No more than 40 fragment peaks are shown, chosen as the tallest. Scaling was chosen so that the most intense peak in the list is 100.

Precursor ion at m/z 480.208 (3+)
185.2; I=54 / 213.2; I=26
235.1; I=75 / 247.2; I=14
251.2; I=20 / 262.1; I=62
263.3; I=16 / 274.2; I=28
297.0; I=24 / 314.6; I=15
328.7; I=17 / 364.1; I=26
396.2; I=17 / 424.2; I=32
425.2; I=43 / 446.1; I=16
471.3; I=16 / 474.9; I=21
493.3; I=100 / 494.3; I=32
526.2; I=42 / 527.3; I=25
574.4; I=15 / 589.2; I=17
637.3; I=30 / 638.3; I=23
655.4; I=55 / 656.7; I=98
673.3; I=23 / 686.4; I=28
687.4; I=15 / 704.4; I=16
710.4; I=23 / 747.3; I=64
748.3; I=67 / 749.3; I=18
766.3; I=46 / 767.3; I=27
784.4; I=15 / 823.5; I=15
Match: PHEEYQETYDK
Conf.: 0.99
Molecular formula: C63H87N15O24; Calculated monoisotopic mass: 1437.6048 Da; Explained intensity: 42%; Bond coverage: 7 of 10; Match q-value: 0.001; Protein's organism: Mus musculus; Observed mass: 1437.602 Da
Identified fragments: 262.1 y2 +DK, 425.2 y3 +Y, 213.2 y3²⁺, 526.2 y4 +T, 655.4 y5 +E, 235.1 b2 +PH, 364.1 b3 +E, 493.3 b4 +E, 247.2 b4²⁺, 784.4 b6 +YQ, 589.2 b9²⁺ +ETY, 766.3 b6-H2O or y6-NH3, 494.3 b4 M+1

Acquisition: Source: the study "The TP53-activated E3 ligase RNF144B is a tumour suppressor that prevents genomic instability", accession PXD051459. The analysed material came from Mus musculus. The study asks which proteins the TP53 target E3 ubiquitin ligase RNF144B controls during suppression of transformation. Oncogene-expressing (E1A and HRas G12V) mouse embryonic fibroblasts carrying a control shRNA against Renilla luciferase or an shRNA against Rnf144b were compared by label-free steady-state proteomics in three biological replicates each. Recorded for this sample: material: oncogene-expressing (E1A, HRas G12V) mouse embryonic fibroblasts; genotype: Rnf144b knockdown (shRNA); medium: DMEM with 10% FBS. Digested with trypsin. Peptides were fragmented with HCD and the spectra were recorded on Orbitrap Eclipse. Expect fragment mass errors of up to 0.5 m/z.